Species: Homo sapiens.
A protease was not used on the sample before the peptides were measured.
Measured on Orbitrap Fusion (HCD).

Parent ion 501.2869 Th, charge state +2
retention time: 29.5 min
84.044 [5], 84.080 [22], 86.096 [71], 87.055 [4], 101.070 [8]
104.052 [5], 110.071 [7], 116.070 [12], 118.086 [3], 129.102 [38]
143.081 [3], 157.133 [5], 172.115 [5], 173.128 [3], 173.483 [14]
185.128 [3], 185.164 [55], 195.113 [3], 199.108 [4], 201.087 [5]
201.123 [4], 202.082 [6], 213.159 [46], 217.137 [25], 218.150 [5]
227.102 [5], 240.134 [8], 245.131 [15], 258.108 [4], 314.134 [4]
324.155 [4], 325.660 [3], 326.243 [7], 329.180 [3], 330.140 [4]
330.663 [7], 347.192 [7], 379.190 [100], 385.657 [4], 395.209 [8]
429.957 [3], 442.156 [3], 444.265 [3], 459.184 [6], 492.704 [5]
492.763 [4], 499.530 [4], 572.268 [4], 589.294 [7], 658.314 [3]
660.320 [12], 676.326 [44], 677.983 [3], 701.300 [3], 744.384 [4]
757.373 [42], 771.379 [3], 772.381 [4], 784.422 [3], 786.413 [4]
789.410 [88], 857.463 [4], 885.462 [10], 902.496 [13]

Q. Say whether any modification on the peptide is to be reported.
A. None to report.

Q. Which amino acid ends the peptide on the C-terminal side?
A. Alanine [A].

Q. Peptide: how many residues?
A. 9 residues.

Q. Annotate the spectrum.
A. 218.150: y2 +KA; 347.192: y3 +E; 589.294: y5 +NQ; 676.326: y6 +S; 789.410: y7 +I; 395.209: y7 2+; 902.496: y8 +L; 213.159: b2 +VL; 326.243: b3 +I; 784.422: b7; 201.123: y2-NH3; 329.180: y3-H2O; 572.268: y5-NH3; 658.314: y6-H2O; 772.381: y7-NH3; 885.462: y8-NH3; 185.164: a2; 202.082: internal SN; 258.108: internal QE; 330.140: internal SNQ; 459.184: internal SNQE; 84.044: imm E-H2O; 84.080: imm K-NH3; 86.096: imm L/I; 87.055: imm N; 101.070: imm Q

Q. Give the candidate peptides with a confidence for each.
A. VLISNQEKA
Est. probability: 0.99
Next best: none

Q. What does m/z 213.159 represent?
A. Ion: b2. m/z: 213.159. Corresponds to the first 2 residues (VL), charge 1+.

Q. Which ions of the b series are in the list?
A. b2, b3 and b7.

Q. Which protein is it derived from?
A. Importin-7 (IPO7, O95373), residues 523 to 531.